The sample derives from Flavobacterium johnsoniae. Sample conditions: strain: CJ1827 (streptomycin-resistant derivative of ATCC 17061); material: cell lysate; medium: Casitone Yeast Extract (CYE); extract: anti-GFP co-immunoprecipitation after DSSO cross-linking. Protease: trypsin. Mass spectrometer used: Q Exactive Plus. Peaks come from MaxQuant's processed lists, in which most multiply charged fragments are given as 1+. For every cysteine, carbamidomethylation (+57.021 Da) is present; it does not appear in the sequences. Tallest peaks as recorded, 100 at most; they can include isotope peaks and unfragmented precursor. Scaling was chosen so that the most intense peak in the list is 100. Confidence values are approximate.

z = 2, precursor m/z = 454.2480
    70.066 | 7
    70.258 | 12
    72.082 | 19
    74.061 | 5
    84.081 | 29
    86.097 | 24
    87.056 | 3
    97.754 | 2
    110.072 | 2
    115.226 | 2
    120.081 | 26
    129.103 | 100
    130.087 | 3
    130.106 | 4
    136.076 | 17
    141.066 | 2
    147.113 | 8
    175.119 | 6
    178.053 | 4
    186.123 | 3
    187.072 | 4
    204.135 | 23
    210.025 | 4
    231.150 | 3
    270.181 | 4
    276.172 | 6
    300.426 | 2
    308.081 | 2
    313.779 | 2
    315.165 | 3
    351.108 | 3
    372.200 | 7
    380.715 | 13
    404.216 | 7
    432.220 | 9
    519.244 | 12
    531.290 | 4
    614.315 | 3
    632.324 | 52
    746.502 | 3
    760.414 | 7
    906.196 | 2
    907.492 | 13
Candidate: FKLDAEGK (0.99)
Mods: none
Formula: C41H66N10O13
Precursor error: +0.4 ppm
Explained intensity: 74%
Source protein: S1/P1 Nuclease (Fjoh_2882, A5FFX0)
Position in protein: 235-242
Cleavage: one end was not made by the enzyme
Order taken from the database: A5-E6
Fragment annotation: {"147.113": "y1", "204.135": "y2", "404.216": "y4", "519.244": "y5", "632.324": "y6", "760.414": "y7", "380.715": "y7++", "276.172": "b2", "129.103": "y1-H2O", "130.087": "y1-NH3", "186.123": "y2-H2O", "315.165": "y3-H2O", "614.315": "y6-H2O", "372.200": "y7-NH3++", "907.492": "precursor", "187.072": "DA internal", "84.081": "immonium K-NH3", "86.097": "immonium L/I", "120.081": "immonium F", "130.106": "y1-H2O 13C"}